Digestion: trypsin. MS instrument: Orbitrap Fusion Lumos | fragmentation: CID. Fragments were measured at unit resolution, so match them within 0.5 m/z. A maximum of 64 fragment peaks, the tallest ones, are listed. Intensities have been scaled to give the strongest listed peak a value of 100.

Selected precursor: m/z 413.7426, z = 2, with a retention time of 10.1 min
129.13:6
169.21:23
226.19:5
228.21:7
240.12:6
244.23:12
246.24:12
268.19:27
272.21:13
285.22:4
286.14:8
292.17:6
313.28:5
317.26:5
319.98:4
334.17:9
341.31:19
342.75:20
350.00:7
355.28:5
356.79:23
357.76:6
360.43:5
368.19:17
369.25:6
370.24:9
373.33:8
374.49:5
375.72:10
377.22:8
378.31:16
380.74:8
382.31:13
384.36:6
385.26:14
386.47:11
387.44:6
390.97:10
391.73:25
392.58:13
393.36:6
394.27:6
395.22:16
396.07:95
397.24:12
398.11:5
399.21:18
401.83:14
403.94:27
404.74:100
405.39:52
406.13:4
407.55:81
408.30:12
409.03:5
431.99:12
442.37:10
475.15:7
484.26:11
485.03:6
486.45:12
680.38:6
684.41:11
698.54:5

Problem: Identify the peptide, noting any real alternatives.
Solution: AANKTPPK (prob. 0.99)

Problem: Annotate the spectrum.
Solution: 404.74 -> parent-18^2; 342.75 -> y(6)^2; 341.31 -> y(3); 368.19 -> b(4)-17; 378.31 -> y(7)^2; 385.26 -> b(4); 244.23 -> y(2); 486.45 -> b(5); 684.41 -> y(6); 442.37 -> y(4); 680.38 -> b(7); 240.12 -> b(3)-17; 369.25 -> b(4)-17+i; 129.13 -> y(1)-18; 226.19 -> y(2)-18

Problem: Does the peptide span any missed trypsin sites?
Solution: 1 found, after K4.